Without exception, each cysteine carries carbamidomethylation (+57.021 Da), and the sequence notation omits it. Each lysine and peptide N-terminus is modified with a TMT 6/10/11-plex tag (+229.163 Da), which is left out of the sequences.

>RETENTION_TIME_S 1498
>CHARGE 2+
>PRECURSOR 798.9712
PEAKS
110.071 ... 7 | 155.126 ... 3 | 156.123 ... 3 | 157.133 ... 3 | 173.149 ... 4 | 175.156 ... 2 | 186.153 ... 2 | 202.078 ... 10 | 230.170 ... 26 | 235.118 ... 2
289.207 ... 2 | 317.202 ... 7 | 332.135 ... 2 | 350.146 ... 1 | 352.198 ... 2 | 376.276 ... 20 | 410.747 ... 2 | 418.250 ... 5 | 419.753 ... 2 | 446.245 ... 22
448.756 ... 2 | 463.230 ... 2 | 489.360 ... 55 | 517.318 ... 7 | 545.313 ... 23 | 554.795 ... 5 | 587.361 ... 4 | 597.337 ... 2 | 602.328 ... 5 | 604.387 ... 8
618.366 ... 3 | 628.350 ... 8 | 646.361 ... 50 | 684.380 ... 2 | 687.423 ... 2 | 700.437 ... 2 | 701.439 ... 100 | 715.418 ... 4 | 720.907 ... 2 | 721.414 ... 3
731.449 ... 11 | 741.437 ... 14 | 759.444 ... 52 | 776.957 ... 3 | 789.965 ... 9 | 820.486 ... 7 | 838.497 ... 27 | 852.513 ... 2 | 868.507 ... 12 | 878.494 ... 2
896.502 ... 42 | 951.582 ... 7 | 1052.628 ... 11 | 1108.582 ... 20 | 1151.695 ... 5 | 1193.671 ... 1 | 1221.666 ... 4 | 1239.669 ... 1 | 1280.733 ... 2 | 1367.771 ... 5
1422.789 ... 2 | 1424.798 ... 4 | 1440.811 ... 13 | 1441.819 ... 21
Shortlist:
- SEVTIHPDIK (99%)
Mods: only the fixed ones | Precursor mass error: -0.6 ppm | Intensity explained: 86% | Neutral mass: 1595.928 Da
Annotation: imm. H = 110.071, intact tag = 230.170, internal-HP = 235.118, a(1) = 289.207, b(1) = 317.202, internal-HPD = 350.146, internal-TIH = 352.198, y(1) = 376.276, y(5)-H2O++ = 410.747, a(2) = 418.250, y(5)++ = 419.753, b(2) = 446.245, b(6)++ = 448.756, internal-IHPD = 463.230, y(2) = 489.360, a(3) = 517.318, b(3) = 545.313, b(8)++ = 554.795, y(3)-NH3 = 587.361, b(9)-H2O++ = 602.328, y(3) = 604.387, a(4) = 618.366, b(4)-H2O = 628.350, b(4) = 646.361, y(4) = 701.439, a(5) = 731.449, b(5)-H2O = 741.437, b(5) = 759.444, p-H2O++ = 789.965, y(5)-H2O = 820.486, y(5) = 838.497, a(6) = 868.507, b(6)-H2O = 878.494, b(6) = 896.502, y(6) = 951.582, y(7) = 1052.628, b(8) = 1108.582, y(8) = 1151.695, a(9) = 1193.671, b(9) = 1221.666, y(9) = 1280.733

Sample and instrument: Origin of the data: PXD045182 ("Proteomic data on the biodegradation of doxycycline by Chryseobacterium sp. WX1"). In terms of species, the sample is from Chryseobacterium sp. P567. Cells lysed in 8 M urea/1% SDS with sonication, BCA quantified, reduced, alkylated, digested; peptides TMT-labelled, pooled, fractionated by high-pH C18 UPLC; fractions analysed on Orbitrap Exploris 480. Conditions of this sample: strain: WX1; material: cells; time: 24 h; medium: doxycycline degradation medium. The digestion used trypsin. Spectra were acquired by HCD fragmentation; the instrument was Orbitrap Exploris 480.